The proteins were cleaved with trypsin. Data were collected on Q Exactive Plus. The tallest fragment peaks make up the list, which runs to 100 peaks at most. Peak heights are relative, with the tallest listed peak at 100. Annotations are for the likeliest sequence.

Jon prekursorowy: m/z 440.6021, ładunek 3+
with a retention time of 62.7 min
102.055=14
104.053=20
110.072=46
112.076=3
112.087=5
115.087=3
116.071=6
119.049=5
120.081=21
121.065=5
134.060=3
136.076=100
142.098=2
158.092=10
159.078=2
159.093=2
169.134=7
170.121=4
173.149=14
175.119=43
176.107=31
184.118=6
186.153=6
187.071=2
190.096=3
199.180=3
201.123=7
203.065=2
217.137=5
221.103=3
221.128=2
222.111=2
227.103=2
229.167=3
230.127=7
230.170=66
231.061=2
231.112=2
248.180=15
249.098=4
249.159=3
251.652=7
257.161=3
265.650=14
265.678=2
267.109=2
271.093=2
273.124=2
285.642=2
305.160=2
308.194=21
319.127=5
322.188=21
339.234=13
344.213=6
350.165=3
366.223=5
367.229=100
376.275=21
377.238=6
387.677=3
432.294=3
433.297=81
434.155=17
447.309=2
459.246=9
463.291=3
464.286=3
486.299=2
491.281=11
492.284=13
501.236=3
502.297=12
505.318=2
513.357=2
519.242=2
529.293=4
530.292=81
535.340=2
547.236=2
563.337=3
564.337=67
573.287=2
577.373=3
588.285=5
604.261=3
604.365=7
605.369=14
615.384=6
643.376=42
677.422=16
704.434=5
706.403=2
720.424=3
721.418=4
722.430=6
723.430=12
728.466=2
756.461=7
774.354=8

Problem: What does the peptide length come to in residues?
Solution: 7 amino acid residues.

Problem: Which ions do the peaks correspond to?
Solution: 376.275 y1, 433.297 y2, 564.337 y3, 677.422 y4, 367.229 b1, 184.118 b1^2, 530.292 b2, 265.650 b2^2, 643.376 b3, 322.188 b3^2, 756.461 b4, 339.234 a1, 502.297 a2, 615.384 a3, 728.466 a4, 104.053 imm M, 110.072 imm H, 136.076 imm Y, 230.170 cleaved tag

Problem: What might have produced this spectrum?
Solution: [TMT6plex]-HYLIMGK[TMT6plex]
Certainty: fairly high, 95%

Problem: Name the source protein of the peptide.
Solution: Complement C5 (C5, A0A8I3NVC1), residues 1616 to 1622; it is shared, with other genes numbering 1.

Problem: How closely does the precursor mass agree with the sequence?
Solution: The deviation from the calculated m/z of 440.6018 is +0.6 ppm.